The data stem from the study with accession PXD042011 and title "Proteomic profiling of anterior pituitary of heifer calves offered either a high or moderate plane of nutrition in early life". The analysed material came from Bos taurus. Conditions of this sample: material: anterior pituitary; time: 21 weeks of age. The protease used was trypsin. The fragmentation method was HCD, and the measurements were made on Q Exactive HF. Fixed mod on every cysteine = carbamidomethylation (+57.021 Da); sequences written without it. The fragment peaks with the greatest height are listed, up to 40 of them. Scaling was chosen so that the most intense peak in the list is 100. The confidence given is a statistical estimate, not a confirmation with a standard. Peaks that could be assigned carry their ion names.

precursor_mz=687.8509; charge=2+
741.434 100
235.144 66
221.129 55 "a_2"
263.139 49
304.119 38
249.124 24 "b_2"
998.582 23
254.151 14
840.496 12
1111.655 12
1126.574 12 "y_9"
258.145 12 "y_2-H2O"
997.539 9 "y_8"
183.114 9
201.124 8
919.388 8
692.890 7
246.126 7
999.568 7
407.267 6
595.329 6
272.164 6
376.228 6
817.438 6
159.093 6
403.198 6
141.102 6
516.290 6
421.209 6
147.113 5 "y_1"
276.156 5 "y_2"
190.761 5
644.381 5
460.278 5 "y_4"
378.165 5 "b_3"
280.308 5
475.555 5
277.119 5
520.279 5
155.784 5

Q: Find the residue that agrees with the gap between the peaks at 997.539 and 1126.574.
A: The peaks are 129.035 apart, matching glutamate (E) with residue mass 129.043.

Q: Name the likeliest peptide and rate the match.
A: TFEYNFLALEK
Confidence: 0.99

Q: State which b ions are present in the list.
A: b2 and b3.